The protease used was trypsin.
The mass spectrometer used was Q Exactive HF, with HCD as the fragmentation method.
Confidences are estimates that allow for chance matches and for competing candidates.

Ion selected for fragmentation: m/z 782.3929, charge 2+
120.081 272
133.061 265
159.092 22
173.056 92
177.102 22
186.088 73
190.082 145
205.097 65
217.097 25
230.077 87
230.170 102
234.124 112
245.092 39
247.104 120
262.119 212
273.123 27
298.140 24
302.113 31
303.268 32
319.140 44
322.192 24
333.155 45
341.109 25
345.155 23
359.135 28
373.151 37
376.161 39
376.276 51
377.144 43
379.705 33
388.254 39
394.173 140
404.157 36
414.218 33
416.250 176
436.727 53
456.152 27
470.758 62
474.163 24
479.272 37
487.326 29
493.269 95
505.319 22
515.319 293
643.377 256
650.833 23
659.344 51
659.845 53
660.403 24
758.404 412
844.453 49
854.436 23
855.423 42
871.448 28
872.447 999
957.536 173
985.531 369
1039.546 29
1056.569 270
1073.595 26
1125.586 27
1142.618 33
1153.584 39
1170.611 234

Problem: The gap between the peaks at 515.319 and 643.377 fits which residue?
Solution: The difference is 128.058, which corresponds to glutamine (Q), residue mass 128.059.

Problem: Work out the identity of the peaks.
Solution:
y1 +N 133.06
y2 +G 190.08
y3 +G 247.10
y4 +F 394.17
b1 +(+229.16)-W 416.25
b2 +V 515.32
b3 +Q 643.38
b4 +D 758.40
b5 +N 872.45
b6 +I 985.53
b7 +A 1056.57
b8 +N 1170.61
y2-NH3 173.06
y3-NH3 230.08
y4-H2O 376.16
y4-NH3 377.14
b5-H2O 854.44
b5-NH3 855.42
b7-NH3 1039.55
b8-NH3 1153.58
a1 388.25
a2 487.33
a5 844.45
a6 957.54
a8 1142.62
internal-FG-CO 177.10
internal-AN 186.09
internal-FG 205.10
internal-NF-CO 234.12
internal-NF 262.12
internal-NFG 319.14
internal-ANF 333.16
imm F 120.08
imm W 159.09
whole tag 230.17

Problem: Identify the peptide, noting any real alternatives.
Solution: (+229.16)-WVQDNIANFGGN [near certain]

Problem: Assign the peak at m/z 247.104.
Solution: The ion y3 accounts for m/z 247.104: the last 3 residues (GGN), charge 1+.

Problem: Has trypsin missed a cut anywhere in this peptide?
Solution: No site was missed.

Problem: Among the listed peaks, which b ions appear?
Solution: b1, b2, b3, b4, b5, b6, b7 and b8.

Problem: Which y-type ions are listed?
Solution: y1, y2, y3 and y4.